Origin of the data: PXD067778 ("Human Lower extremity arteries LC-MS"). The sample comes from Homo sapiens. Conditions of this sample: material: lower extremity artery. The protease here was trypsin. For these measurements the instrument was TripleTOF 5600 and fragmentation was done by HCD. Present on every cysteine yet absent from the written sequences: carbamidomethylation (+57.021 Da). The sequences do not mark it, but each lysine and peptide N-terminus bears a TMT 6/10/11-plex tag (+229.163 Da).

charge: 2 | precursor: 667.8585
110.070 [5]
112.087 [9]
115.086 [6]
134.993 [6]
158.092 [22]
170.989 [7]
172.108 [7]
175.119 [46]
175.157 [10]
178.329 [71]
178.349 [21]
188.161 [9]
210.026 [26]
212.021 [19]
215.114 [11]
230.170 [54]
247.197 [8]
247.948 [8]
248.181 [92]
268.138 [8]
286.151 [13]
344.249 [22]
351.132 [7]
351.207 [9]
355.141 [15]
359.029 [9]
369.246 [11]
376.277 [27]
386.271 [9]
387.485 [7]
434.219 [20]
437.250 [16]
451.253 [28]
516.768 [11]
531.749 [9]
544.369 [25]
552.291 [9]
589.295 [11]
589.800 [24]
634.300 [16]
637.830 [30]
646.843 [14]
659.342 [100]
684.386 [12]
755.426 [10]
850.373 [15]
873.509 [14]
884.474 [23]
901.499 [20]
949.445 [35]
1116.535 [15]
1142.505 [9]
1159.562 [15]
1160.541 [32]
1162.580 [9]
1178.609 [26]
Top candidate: RVSEAEMAGR
Confidence: confident, 99%
Error: +3.7 ppm
Intensity explained: 41%
Bond coverage: 7 of 9
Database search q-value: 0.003
Measured neutral mass: 1333.702 Da
Residues the ladder does not order: S3-E4, A5-E6
Identified fragments:
ion	m/z
y1	175.119
y4	434.219
y6	634.300
y8	850.373
y9	949.445
b1	386.271
b6	901.499
b6++	451.253
b7++	516.768
b8++	552.291
y1-NH3	158.092
y2-NH3	215.114
y3-NH3	286.151
b4-NH3	684.386
b5-NH3	755.426
b6-NH3	884.474
parent-NH3++	659.342
imm R-NH3	112.087
intact tag	230.170